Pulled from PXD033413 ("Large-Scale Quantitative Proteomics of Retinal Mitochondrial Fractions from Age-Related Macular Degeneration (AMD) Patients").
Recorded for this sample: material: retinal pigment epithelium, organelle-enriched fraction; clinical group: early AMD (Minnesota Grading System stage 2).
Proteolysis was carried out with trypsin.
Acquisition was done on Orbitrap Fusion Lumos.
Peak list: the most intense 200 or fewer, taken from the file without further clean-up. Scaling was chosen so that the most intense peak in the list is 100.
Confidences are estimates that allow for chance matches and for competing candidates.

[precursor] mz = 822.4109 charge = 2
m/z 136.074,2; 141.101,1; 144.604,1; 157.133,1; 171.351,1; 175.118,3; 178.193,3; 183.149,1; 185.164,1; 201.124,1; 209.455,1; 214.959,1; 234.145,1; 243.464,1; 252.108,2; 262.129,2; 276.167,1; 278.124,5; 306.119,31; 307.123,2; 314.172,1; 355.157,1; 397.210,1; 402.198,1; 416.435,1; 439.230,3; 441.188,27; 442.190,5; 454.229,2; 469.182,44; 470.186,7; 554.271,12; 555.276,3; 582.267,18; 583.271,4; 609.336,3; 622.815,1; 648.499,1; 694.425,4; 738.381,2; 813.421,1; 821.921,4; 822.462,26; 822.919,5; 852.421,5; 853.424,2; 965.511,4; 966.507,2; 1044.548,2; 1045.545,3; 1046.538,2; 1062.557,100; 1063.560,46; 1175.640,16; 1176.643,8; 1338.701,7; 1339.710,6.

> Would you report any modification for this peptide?
Yes, list cyclisation to pyroglutamate on the N-terminus.

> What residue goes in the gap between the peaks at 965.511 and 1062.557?
The gap amounts to 97.046; the matching residue is proline (P) at residue mass 97.053.

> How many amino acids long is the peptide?
14 residues.

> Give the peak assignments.
175.118,y1 +R
276.167,y2 +T
439.230,y3 +Y
609.336,y5 +AV
738.381,y6 +E
852.421,y7 +N
965.511,y8 +L
1062.557,y9 +P
1175.640,y10 +L
1338.701,y11 +Y
306.119,b3 +[Gln->pyro-Glu]-QGH
469.182,b4 +Y
582.267,b5 +L
1044.548,y9-H2O
278.124,a3
441.188,a4
554.271,a5
454.229,internal PLNE
136.074,Imm-Y
307.123,b3 13C
442.190,a4 13C
470.186,b4 13C
555.276,a5 13C
583.271,b5 13C
853.424,y7 13C
966.507,y8 13C
1063.560,y9 13C
1176.643,y10 13C
1339.710,y11 13C

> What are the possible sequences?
{"[Gln->pyro-Glu]-QGHYLPLNEAVYTR": 0.99}